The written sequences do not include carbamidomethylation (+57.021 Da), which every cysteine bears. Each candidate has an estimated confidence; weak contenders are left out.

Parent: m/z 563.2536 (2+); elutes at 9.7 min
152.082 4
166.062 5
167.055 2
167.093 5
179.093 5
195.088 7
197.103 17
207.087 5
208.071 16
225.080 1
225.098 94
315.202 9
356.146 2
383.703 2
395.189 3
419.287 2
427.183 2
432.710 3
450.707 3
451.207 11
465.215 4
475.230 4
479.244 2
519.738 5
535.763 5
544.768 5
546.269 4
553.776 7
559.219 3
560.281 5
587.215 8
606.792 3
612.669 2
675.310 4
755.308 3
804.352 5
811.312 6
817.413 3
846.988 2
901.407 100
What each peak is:
| m/z | ion |
|---|---|
| 315.20 | y3 |
| 475.23 | y4 |
| 546.27 | y5 |
| 675.31 | y6 |
| 804.35 | y7 |
| 901.41 | y8 |
| 451.21 | y8++ |
| 519.74 | y9++ |
| 225.10 | b2 |
| 811.31 | b7 |
| 207.09 | b2-H2O |
| 197.10 | a2 |
| 356.15 | PEE internal |
| 427.18 | PEEA internal |
| 587.22 | PEEAC internal |
Hits: {"SHPEEACPAK": "99%"}
Mods: only the fixed ones
Explained intensity: 73%
Source protein: Alkyl hydroperoxide reductase C (ahpC1, O66779)
Location: 178-187
Protein's organism: Aquifex aeolicus
Neutral mass: 1124.493 Da
Termini: one end was not made by the enzyme
Order taken from the database: P8-K10

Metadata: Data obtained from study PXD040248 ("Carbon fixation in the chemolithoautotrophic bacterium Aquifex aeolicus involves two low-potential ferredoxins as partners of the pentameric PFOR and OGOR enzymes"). organism=Aquifex aeolicus. The sample: strain: VF5; material: cells; medium: SME mineral medium with H2/CO2 and thiosulfate; time: late exponential phase; extract: soluble fraction. Protease used: trypsin. Mass spectrometer: Q Exactive. Fragmentation method: HCD.